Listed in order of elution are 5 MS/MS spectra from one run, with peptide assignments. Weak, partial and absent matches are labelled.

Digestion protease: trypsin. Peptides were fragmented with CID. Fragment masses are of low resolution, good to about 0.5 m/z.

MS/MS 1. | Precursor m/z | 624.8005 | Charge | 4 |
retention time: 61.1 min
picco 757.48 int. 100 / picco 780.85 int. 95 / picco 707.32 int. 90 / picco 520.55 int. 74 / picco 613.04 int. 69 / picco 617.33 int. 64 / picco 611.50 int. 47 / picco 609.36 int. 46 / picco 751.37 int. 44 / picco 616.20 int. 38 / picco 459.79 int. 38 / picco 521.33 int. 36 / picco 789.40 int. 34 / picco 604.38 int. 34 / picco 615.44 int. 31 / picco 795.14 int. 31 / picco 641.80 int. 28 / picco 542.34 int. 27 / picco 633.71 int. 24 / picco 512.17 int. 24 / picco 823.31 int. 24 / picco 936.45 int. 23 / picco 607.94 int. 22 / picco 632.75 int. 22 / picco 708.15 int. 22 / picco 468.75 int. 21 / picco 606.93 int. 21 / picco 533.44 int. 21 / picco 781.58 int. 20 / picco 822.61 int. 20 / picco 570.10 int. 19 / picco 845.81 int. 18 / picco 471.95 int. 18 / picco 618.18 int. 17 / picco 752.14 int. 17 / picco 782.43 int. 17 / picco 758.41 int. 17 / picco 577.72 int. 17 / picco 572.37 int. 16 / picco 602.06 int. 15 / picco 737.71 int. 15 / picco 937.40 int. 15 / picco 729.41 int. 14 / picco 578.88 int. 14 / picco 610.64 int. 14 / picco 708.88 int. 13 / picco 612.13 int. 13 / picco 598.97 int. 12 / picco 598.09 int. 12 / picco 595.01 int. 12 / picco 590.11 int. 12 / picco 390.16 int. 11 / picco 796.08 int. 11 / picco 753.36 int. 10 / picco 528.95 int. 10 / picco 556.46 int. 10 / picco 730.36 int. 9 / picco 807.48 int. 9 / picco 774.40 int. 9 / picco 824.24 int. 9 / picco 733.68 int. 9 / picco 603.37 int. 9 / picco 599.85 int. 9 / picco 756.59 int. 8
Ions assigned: y10++ 641.80 | y11++ +M 707.32 | y12++ +F 780.85 | y19+++ 757.48 | y20+++ +L 795.14 | b8 807.48 | b9 +E 936.45 | b10++ +F 542.34 | b11++ +M 607.94 | b13++ +QD 729.41 | b9 13C 937.40
Interpretation: ILAHLTGTEFMQDPDEEFM[Oxidation]KK - 0.95
Calculated mass: 2495.1712 Da | Error: +0.7 ppm | Order not fixed by the main ion series: A3-T8, Q12-D13, P14-K21

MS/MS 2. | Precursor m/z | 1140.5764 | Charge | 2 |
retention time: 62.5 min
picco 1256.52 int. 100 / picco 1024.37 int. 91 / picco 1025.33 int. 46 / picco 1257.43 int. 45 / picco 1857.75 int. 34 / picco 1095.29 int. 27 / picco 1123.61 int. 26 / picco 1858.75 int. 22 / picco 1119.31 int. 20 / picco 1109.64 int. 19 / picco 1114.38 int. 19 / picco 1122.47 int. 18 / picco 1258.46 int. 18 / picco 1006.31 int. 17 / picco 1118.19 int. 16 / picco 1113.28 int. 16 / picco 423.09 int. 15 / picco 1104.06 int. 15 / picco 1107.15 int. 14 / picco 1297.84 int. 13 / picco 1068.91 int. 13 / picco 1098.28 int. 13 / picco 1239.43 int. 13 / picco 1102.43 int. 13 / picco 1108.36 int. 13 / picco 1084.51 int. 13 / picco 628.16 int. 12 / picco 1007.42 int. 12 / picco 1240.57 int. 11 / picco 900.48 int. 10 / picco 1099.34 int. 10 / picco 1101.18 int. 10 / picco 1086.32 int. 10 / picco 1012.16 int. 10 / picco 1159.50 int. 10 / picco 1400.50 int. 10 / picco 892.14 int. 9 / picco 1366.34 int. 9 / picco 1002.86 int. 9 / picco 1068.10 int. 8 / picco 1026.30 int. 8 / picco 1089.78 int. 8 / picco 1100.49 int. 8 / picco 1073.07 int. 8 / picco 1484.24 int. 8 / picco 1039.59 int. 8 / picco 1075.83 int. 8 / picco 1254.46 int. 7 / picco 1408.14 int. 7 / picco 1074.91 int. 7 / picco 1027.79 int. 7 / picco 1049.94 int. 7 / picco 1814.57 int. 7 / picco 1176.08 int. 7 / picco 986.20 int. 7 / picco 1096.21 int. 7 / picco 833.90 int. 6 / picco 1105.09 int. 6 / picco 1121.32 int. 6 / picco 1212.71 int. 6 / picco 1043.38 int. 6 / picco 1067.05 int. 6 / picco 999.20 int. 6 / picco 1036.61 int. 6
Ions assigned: y3 +TFR 423.09 | y10 1024.37 | y14 1366.34 | b10 1084.51 | b12 +GD 1256.52 | b14 +GS 1400.50 | b19 1857.75 | y10-H2O 1006.31 | y11-H2O 1121.32 | y11-NH3 1122.47 | b11-H2O 1123.61 | b12-NH3 1239.43 | y10-H2O 13C 1007.42 | y10 13C 1025.33 | b12-NH3 13C 1240.57 | b12 13C 1257.43 | b19 13C 1858.75
Interpretation: RGITNLC[Carbamidomethyl]VIGGDGSLTGADTFR - 0.90
Calculated mass: 2279.1328 Da | Error: +2.4 ppm | Order not fixed by the main ion series: R1-V8, I9-G10, G11-D12, G13-S14, L15-D19, T20-R22

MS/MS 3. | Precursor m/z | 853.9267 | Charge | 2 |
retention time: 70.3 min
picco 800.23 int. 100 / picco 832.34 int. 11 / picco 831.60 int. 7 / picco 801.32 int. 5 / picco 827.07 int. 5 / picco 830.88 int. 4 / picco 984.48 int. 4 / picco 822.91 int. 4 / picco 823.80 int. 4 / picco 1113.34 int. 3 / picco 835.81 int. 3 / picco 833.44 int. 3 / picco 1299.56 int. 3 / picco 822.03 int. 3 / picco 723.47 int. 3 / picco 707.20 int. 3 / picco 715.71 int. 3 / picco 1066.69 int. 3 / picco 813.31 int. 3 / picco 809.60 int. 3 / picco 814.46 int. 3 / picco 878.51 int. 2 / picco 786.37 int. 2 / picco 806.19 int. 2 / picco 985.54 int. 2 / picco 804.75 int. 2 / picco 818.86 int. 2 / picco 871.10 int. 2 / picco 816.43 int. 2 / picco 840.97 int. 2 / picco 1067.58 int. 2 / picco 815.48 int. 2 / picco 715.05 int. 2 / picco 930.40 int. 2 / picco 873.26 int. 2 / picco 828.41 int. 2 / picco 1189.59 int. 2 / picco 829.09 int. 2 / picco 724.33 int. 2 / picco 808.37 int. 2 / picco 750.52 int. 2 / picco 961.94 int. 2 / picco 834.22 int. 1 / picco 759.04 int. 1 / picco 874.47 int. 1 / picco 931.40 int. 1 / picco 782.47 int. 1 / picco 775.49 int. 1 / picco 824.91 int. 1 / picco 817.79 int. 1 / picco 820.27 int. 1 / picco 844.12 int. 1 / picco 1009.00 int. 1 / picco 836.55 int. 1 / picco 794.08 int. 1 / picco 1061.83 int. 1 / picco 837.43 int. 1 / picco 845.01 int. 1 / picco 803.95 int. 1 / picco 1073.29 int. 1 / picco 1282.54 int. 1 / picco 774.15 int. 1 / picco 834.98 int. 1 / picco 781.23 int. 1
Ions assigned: y9 984.48 | y11 +WE 1299.56 | y9 13C 985.54
Interpretation: LFM[Oxidation]WEEPEVQAALK - 0.60

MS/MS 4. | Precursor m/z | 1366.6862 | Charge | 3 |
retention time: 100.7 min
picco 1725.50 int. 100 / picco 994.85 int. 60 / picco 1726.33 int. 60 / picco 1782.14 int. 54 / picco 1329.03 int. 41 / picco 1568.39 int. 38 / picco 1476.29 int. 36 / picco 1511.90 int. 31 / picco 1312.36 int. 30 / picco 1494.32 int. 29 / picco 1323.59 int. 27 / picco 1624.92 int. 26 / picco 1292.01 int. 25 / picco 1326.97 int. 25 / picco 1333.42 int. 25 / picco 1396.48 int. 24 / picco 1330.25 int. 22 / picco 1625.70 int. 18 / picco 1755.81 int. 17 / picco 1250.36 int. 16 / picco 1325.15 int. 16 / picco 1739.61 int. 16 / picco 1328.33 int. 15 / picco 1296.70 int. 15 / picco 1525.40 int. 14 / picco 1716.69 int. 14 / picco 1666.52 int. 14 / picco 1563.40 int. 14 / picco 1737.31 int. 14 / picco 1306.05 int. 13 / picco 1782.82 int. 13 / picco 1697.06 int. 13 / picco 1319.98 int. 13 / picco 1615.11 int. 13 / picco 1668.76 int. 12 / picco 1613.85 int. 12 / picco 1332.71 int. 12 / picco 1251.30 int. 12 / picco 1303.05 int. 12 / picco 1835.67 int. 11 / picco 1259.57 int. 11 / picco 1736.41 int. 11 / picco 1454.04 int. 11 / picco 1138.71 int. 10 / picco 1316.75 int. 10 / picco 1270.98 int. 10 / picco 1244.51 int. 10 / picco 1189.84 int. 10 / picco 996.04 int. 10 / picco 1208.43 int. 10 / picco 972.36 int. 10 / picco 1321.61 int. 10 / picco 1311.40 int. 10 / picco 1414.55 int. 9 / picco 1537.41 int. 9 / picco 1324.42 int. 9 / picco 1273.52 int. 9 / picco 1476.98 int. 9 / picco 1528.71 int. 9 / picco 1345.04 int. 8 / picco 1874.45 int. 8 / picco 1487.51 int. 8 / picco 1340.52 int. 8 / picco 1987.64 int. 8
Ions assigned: y22++ 1332.71 | y25++ +SLS 1476.29 | y26++ +A 1511.90 | y27++ +L 1568.39 | y28++ +I 1624.92 | y29++ +S 1668.76 | y30++ +G 1697.06 | y31++ +G 1725.50 | y32++ +I 1782.14 | y35+++ +SVW 1312.36
Interpretation: YSVWIGGSILASLSTFQQMWITKQEYDEAGPSIVHR - 0.90
Calculated mass: 4097.0357 Da | Error: +0.3 ppm | Order not fixed by the main ion series: S2-W4, S12-S14, T15-R36

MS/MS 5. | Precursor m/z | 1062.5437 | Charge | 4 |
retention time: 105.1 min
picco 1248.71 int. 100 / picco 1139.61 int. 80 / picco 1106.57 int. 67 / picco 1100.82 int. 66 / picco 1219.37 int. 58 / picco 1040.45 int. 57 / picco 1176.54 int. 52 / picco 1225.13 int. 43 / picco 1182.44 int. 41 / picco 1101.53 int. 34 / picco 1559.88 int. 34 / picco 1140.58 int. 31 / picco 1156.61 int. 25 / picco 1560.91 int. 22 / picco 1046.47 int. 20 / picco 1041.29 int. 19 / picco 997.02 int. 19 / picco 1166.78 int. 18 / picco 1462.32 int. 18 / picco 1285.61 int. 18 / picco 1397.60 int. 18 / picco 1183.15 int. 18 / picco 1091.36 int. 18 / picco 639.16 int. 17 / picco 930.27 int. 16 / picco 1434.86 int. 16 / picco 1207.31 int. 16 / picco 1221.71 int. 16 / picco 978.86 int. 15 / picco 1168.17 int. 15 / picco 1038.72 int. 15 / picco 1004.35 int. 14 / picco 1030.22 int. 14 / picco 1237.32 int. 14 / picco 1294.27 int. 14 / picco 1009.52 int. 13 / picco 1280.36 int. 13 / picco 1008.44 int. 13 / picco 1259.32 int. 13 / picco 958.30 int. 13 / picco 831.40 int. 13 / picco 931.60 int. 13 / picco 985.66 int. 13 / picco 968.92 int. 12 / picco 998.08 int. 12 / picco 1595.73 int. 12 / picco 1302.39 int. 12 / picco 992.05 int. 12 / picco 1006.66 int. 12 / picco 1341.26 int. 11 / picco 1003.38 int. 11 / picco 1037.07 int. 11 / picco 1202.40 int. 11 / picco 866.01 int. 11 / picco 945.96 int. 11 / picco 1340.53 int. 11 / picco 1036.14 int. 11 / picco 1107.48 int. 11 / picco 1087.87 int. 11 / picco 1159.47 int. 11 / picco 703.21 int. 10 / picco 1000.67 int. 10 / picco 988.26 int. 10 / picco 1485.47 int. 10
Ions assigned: y9 1000.67 | y18++ 1008.44 | y22++ 1259.32 | y24++ +LY 1397.60 | y27++ +PVE 1559.88 | y28++ +A 1595.73 | y29+++ +Q 1106.57 | y30+++ +V 1139.61 | y31+++ +Q 1182.44 | y32+++ +Q 1225.13 | y33+++ +A 1248.71 | b6 703.21 | b7 +Q 831.40 | b26++ 1485.47 | y27+++ or b9-H2O 1040.45
Interpretation: DFLQAQQVQAPVELYSDWLTVGHVDEFMTFIPIPGKK - 0.90
Calculated mass: 4246.1449 Da | Error: +0.2 ppm | Order not fixed by the main ion series: D1-Q4, P11-E13, L14-Y15, S16-L19, T20-E26, F27-M28, T29-K37